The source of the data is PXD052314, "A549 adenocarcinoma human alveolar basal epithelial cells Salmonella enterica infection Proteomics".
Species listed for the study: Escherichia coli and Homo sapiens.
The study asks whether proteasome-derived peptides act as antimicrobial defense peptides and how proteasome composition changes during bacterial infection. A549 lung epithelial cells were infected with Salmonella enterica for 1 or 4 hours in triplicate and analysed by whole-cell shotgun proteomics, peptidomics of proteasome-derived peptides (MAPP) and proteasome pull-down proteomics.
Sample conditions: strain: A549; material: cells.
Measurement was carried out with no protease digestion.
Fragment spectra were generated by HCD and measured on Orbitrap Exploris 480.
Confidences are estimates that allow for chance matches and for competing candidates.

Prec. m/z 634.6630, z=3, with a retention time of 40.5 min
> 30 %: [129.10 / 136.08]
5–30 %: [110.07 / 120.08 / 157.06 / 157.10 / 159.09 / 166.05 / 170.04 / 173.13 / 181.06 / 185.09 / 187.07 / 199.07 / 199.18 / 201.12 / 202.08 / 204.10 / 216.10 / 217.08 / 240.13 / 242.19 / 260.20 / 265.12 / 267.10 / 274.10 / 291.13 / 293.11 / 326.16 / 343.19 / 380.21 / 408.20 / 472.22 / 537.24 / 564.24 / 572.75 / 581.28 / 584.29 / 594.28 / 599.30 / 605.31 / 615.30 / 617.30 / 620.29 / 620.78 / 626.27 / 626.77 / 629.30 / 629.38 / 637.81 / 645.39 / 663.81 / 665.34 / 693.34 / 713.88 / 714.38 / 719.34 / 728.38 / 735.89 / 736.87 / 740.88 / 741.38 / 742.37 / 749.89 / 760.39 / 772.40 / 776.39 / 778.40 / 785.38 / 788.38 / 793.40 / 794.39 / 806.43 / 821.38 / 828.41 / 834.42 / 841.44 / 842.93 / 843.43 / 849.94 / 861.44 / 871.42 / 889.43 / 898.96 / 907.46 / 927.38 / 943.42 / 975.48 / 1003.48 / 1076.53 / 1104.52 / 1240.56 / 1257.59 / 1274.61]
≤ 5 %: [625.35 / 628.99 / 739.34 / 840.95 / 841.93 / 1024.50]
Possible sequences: {"GVNHEKYDNSLKIISNA": 0.99}
Modifications: none | Chemical formula: C82H132N24O28 | Precursor error: +1.5 ppm | Intensity explained: 45% | Cleavages seen: 12 of 16 | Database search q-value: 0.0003 | Species: Homo sapiens | Precursor neutral mass: 1900.967 Da
Marked peaks:
129.10	a2
136.08	imm Y
110.07	imm H
749.89	b13++
693.34	b12++
741.38	b13-NH3++
1257.59	b11
202.08	int. NS
204.10	y2
187.07	y2-NH3
629.30	b11++
173.13	int. SL-CO
537.24	b5
806.43	b14++
157.10	b2
740.88	b13-H2O++
620.78	b11-NH3++
472.22	b8++
849.94	b15++
201.12	int. SL
274.10	y3-NH3
665.34	b6
572.75	b10++
291.13	y3
620.29	b11-H2O++
645.39	y6
564.24	b10-NH3++
943.42	b8
1240.56	b11-NH3
841.44	b15-H2O++ iso1
408.20	b4
828.41	b7
380.21	a4
242.19	int. LK
628.99	parent-NH3+++
840.95	b15-H2O++